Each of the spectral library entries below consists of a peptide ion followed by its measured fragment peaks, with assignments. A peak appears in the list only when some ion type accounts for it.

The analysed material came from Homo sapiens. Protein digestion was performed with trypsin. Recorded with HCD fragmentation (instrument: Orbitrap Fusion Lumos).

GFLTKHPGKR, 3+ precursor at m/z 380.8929
Mz 110.0712 Int 14 immonium H
Mz 120.0807 Int 51 immonium F
Mz 175.1186 Int 18 y1
Mz 177.1019 Int 92 a2
Mz 187.1437 Int 4 int(LT-CO)
Mz 205.0968 Int 13 b2
Mz 215.1385 Int 5 int(LT)
Mz 229.1473 Int 36 y4^2
Mz 235.1185 Int 3 int(HP)
Mz 297.6766 Int 28 y5^2
Mz 312.8622 Int 4 y8^3
Mz 349.1977 Int 9 int(TKH-H2O)
Mz 360.2346 Int 21 y3
Mz 361.7239 Int 12 y6^2
Mz 361.8846 Int 3 y9^3
Mz 367.2082 Int 4 int(TKH)
Mz 412.2478 Int 30 y7^2
Mz 440.2605 Int 5 y4-NH3
Mz 457.2871 Int 100 y4
Mz 459.7843 Int 6 y8-H2O^2
Mz 468.7893 Int 40 y8^2
Mz 594.3452 Int 43 y5
Mz 666.3702 Int 9 b6-H2O
Mz 722.4394 Int 11 y6
Mz 823.4877 Int 3 y7
Probability: 0.99

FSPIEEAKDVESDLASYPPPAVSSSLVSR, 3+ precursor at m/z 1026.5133
Mz 175.1187 Int 7 y1
Mz 183.1489 Int 4 int(PI-CO)
Mz 195.1124 Int 2 int(PP)
Mz 201.1232 Int 3 int(SL)
Mz 207.1125 Int 2 a2
Mz 211.1438 Int 2 int(PI)
Mz 229.1180 Int 3 int(VE)
Mz 235.1075 Int 2 b2
Mz 316.1499 Int 3 int(VES)
Mz 340.1864 Int 3 int(PIE)
Mz 355.1973 Int 3 int(PAVS)
Mz 501.7819 Int 6 y10^2
Mz 550.3085 Int 24 y11^2
Mz 574.2871 Int 2 b5
Mz 598.8346 Int 49 y12^2
Mz 715.3274 Int 2 b13-H2O^2
Mz 724.3319 Int 9 b13^2
Mz 735.3987 Int 3 y7
Mz 774.3663 Int 2 b7
Mz 834.4678 Int 3 y8
Mz 850.9027 Int 2 b16-H2O^2
Mz 905.5035 Int 2 y9
Mz 1002.5562 Int 15 y10
Mz 1017.4883 Int 3 b9
Mz 1099.6090 Int 24 y11
Mz 1116.5557 Int 2 b10
Mz 1178.6497 Int 3 y12-H2O
Mz 1196.6611 Int 100 y12
Mz 1245.5955 Int 4 b11
Mz 1359.7240 Int 5 y13
Mz 1446.7512 Int 7 y14
Mz 1447.6553 Int 6 b13
Mz 1517.7909 Int 3 y15
Mz 1700.7983 Int 3 b16-H2O
Mz 1863.8593 Int 2 b17-H2O
Mz 1881.8727 Int 3 b17
Probability: 0.99

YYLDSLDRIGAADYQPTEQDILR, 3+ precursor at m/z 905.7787
Mz 171.1125 Int 2 int(IG)
Mz 175.1186 Int 5 y1
Mz 181.0968 Int 2 int(PT-H2O)
Mz 199.1073 Int 2 int(PT)
Mz 288.2027 Int 3 y2
Mz 292.1288 Int 4 int(YQ)
Mz 299.1387 Int 41 a2
Mz 315.1296 Int 2 int(GAAD)
Mz 327.1335 Int 20 b2
Mz 392.1813 Int 2 int(YLD)
Mz 401.2867 Int 7 y3
Mz 440.2176 Int 2 b3
Mz 478.1928 Int 2 int(ADYQ)
Mz 486.2610 Int 14 y8^2
Mz 516.3133 Int 3 y4
Mz 541.2849 Int 4 y9-H2O^2
Mz 555.2444 Int 2 b4
Mz 571.2350 Int 2 int(PTEQD)
Mz 644.3718 Int 7 y5
Mz 727.3509 Int 3 b13^2
Mz 773.4142 Int 7 y6
Mz 874.4619 Int 11 y7
Mz 923.4748 Int 4 y16^2
Mz 953.5040 Int 5 y8-H2O
Mz 954.4936 Int 2 y8-NH3
Mz 971.5145 Int 100 y8
Mz 980.9885 Int 3 y17^2
Mz 1026.4873 Int 5 b8
Mz 1037.5299 Int 3 y18^2
Mz 1072.5370 Int 3 y19-NH3^2
Mz 1081.0466 Int 11 y19^2
Mz 1099.5725 Int 7 y9
Mz 1130.0504 Int 4 y20-NH3^2
Mz 1138.5596 Int 14 y20^2
Mz 1186.5923 Int 6 y21-NH3^2
Mz 1195.1014 Int 21 y21^2
Mz 1195.6025 Int 36 y21^2 13C
Mz 1262.6355 Int 8 y10
Mz 1267.6293 Int 5 b11
Mz 1276.6332 Int 3 y22^2
Mz 1338.6666 Int 5 b12
Mz 1377.6606 Int 3 y11
Mz 1453.6934 Int 19 b13
Mz 1616.7562 Int 6 b14
Mz 1716.8197 Int 3 a15
Mz 1744.8146 Int 9 b15
Probability: 0.99